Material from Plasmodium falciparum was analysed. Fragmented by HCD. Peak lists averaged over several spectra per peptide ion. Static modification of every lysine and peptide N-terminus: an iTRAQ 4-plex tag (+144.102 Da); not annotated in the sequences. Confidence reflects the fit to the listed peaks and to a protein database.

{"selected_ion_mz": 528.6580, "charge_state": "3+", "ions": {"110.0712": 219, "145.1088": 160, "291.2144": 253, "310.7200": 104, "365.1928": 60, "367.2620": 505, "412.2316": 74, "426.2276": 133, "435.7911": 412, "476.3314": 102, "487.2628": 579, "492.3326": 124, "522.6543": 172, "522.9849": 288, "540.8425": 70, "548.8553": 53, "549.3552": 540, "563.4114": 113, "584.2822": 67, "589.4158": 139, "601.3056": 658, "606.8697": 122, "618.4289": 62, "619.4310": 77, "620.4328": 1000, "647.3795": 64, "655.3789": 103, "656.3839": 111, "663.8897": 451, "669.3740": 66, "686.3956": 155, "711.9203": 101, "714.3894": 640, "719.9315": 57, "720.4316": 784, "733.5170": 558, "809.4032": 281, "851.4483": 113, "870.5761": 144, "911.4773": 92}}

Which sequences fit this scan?
LNDNLHLGKK
Certainty: very high, 99%

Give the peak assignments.
imm. H (110.0712), intact tag (145.1088), y1 (291.2144), y3(2+) (310.7200), int. NLH (365.1928), y4(2+) (367.2620), b6(2+) (426.2276), y5(2+) (435.7911), b3 (487.2628), y6(2+) (492.3326), p-H2O(3+) (522.6543), p-NH3(3+) (522.9849), y7-NH3(2+) (540.8425), y7(2+) (549.3552), y2 (563.4114), b4-NH3 (584.2822), b4 (601.3056), y8(2+) (606.8697), y3 (620.4328), b9(2+) (647.3795), y9-NH3(2+) (655.3789), y9(2+) (663.8897), a5 (686.3956), b5 (714.3894), y4 (733.5170), b6 (851.4483), y5 (870.5761)

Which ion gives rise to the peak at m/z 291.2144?
Peak at m/z 291.2144, assigned y1: the last residue (K), charge 1+.